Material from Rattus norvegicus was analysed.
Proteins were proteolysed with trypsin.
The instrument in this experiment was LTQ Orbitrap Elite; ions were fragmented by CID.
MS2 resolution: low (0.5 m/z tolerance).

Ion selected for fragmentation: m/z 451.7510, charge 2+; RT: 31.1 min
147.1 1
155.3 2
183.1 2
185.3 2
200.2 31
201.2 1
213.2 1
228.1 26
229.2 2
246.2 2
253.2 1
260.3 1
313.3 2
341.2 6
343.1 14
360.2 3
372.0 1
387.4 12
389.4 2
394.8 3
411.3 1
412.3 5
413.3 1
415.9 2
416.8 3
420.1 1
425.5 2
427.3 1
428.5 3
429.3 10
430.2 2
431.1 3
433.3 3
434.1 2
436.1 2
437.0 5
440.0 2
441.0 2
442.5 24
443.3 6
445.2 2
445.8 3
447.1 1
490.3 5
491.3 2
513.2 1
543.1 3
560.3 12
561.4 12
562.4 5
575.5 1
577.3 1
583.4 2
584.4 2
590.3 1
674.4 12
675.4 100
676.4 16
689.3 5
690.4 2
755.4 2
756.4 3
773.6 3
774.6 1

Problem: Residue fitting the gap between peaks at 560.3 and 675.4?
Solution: The residue mass of aspartate (D) is 115.0, which matches the gap of 115.1.

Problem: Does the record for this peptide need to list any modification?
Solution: Yes. Modification list: carbamidomethylation on the N-terminus.

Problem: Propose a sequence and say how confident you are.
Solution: {"(cam)-GLDISNVK": 0.85}

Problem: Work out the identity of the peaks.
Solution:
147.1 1 n/a
155.3 2 n/a
183.1 2 n/a
185.3 2 n/a
200.2 31 a(2)+
201.2 1 n/a
213.2 1 n/a
228.1 26 b(2)+
229.2 2 n/a
246.2 2 y(2)+
253.2 1 n/a
260.3 1 n/a
313.3 2 n/a
341.2 6 n/a
343.1 14 b(3)+
360.2 3 y(3)+
372.0 1 n/a
387.4 12 n/a
389.4 2 n/a
394.8 3 y(7)++
411.3 1 n/a
412.3 5 n/a
413.3 1 n/a
415.9 2 n/a
416.8 3 n/a
420.1 1 n/a
425.5 2 n/a
427.3 1 n/a
428.5 3 n/a
429.3 10 y(4)-H2O+
430.2 2 n/a
431.1 3 n/a
433.3 3 n/a
434.1 2 n/a
436.1 2 n/a
437.0 5 n/a
440.0 2 n/a
441.0 2 n/a
442.5 24 prec-H2O++
443.3 6 n/a
445.2 2 n/a
445.8 3 n/a
447.1 1 n/a
490.3 5 n/a
491.3 2 n/a
513.2 1 n/a
543.1 3 n/a
560.3 12 y(5)+
561.4 12 n/a
562.4 5 n/a
575.5 1 n/a
577.3 1 n/a
583.4 2 n/a
584.4 2 n/a
590.3 1 n/a
674.4 12 n/a
675.4 100 y(6)+
676.4 16 y(6)+ isotope
689.3 5 n/a
690.4 2 n/a
755.4 2 n/a
756.4 3 b(7)+
773.6 3 n/a
774.6 1 n/a

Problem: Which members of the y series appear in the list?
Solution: y2, y3, y5, y6 and y7.